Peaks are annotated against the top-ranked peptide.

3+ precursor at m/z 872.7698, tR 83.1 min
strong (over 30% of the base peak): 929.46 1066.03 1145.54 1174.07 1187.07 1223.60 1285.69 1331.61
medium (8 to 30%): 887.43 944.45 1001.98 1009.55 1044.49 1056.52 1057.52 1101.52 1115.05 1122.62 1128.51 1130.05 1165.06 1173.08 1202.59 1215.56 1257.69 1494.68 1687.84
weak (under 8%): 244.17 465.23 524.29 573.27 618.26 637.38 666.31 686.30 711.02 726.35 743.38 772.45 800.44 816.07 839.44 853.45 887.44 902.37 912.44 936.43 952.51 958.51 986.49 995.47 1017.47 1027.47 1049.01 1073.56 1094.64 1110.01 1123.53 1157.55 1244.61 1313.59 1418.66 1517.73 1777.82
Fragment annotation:
244.17	y2
743.38	y6
929.46	y7
465.23	y7 2+
1044.49	y8
1145.54	y9
573.27	y9 2+
1331.61	y10
666.31	y10 2+
1494.68	y11
1066.03	y17 2+
1123.53	y18 2+
1174.07	y19 2+
1223.60	y20 2+
816.07	y20 3+
1009.55	b10
1122.62	b11
1285.69	b12
1687.84	b15
1130.05	b19 2+
1187.07	b20 2+
726.35	y6-NH3
912.44	y7-NH3
1027.47	y8-NH3
1128.51	y9-NH3
1057.52	y17-NH3 2+
1165.06	y19-H2O 2+
524.29	PVRGN internal
637.38	PVRGNL internal
Peptide candidates: {"GIVTDPVRGNLYWTDWNRDNPK": "confident, 99%"}
Chemical formula: C117H174N34O35 | Calculated monoisotopic mass: 2615.2881 Da | Precursor mass error: -0.2 ppm | Bond coverage: 13 of 21 | From protein: Nidogen-1 (Nid1, P10493) | Residues: 1066-1087 | Residues the ladder does not order: G1-I2, P6-N10, N17-D19, P21-K22

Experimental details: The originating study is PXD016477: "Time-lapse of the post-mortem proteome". Origin (species): Mus musculus. The proteins underwent trypsin digestion. Spectrometer: Q Exactive.